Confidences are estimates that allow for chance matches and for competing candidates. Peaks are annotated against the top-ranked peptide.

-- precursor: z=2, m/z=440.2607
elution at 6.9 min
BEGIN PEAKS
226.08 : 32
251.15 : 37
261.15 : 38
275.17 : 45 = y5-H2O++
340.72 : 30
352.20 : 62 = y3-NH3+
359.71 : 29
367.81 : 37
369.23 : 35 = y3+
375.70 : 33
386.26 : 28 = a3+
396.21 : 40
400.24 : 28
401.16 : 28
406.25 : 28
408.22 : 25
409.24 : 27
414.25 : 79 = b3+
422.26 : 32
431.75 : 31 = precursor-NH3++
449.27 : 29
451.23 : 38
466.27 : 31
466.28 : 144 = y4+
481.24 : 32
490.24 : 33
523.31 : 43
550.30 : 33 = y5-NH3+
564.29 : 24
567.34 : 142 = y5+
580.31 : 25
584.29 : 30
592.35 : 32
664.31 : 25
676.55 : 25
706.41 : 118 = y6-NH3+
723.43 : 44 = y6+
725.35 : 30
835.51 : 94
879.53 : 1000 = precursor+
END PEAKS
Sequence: (cam)-VRTPPPR (high)
Formula: C38H66N14O10
Calculated mass: 878.5086 Da
Precursor mass error: -2.0 ppm
Backbone bonds with an ion: 4 of 6
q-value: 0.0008

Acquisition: The analysed material came from Arabidopsis thaliana. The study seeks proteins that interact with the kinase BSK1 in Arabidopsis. Sample conditions: material: seedlings; time: 10 days; extract: anti-GFP immunoprecipitation. The protease here was trypsin. Precursors were fragmented using CID; instrument: timsTOF Pro.